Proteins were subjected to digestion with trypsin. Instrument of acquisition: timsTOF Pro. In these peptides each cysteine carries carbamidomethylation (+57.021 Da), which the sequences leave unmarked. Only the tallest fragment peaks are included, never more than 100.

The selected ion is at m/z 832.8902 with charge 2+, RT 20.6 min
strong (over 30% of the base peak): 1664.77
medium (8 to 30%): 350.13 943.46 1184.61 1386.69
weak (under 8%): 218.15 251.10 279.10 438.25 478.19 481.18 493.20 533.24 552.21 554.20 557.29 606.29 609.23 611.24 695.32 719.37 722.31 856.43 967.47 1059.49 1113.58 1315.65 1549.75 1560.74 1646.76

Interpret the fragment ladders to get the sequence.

Taking the precursor at m/z 832.8902 with its charge of 2+, we get a neutral mass of 1663.766 Da.

Reading from the C-terminal end, the y series starts at water plus a proton (19.018):
y2 218.15: +199.13 = perhaps A + K (order unknown)
y4 493.20: +275.05 = perhaps C(+57.02) + D (order unknown)
y5 606.29: +113.09 = L/I
y6 719.37: +113.08 = L/I
y7 856.43: +137.06 = H
y8 943.46: +87.03 = S
y10 1113.58: +170.12 = perhaps A + V, or G + L/I (order unknown)
y11 1184.61: +71.03 = A
y12 1315.65: +131.04 = M
y13 1386.69: +71.04 = A
y14 1549.75: +163.06 = Y
From the end of the y ladder to the whole peptide (MH+): 115.02 = D

b-ion ladder, read starting at the N-terminus, from a single proton (1.007):
b2 279.10: +278.09 = perhaps D + Y, or F + M, or M + M(+15.99) (order unknown)
b3 350.13: +71.03 = A
b4 481.18: +131.05 = M
b5 552.21: +71.03 = A
b6 609.23: +57.02 = G
b7 722.31: +113.08 = L/I
b(n) 1059.49: +337.18 = a gap (residues unknown)

Combined: DYAMAGLSHLL[gap 275.05][gap 199.13]. These steps give only the mass of each gap. I and L are not distinguished.

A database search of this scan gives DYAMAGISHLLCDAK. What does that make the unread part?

275.05 = C(+57.02)D (calculated 275.058)
199.13 = AK (calculated 199.132)
Peptide mass: 1663.770 Da (calculated).

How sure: 0.99
Annotated peaks:
ion	m/z
precursor	1664.77
y13	1386.69
b3	350.13
y11	1184.61
y8	943.46
y12	1315.65
b2	279.10
y4	493.20
y5	606.29
b6	609.23
y6	719.37
y10(2+)	557.29
y14	1549.75
b4	481.18
a2	251.10
y10	1113.58
b7	722.31
y7	856.43
b5	552.21
y2	218.15
b10	1059.49